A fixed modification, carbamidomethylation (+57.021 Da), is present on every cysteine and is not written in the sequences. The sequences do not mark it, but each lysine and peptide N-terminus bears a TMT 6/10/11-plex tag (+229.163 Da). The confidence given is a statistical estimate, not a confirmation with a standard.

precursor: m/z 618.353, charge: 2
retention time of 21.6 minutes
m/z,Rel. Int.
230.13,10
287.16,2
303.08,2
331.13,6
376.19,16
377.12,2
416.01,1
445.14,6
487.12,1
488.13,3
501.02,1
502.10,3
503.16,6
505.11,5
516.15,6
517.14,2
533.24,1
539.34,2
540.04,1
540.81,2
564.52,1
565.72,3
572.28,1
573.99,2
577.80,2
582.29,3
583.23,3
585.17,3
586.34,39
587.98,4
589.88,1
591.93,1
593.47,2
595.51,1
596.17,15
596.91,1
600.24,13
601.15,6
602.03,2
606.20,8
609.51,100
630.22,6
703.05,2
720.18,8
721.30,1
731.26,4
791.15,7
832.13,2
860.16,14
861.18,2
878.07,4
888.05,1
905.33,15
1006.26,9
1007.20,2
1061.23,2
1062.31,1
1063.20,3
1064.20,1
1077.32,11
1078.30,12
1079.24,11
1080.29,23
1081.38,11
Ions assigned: y1 = 376.19, y2 = 505.11, y3 = 606.20, y4 = 720.18, y5 = 791.15, y6 = 905.33, b1 = 331.13, b2 = 445.14, b3 = 516.15, b4 = 630.22, b5 = 731.26, b6 = 860.16, a1 = 303.08, prec-H2O²⁺ = 609.51, y1 13C = 377.12, b3 13C = 517.14, y4 13C = 721.30, b6 13C = 861.18
Call: TNANTEK
Est. probability: 99%
Other contenders: none
Modifications: only the fixed ones
Theoretical neutral mass: 1234.6923 Da
Cleavages seen: 6 of 6
From protein: RNA helicase (Ddx19b, Q8BZY3)
Order not fixed by the main ion series: none

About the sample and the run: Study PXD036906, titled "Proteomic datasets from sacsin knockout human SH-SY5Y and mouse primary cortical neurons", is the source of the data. The sample is from Mus musculus. Proteins were digested with trypsin. Which fragmentation method? CID. MS2 resolution: low (0.5 m/z tolerance).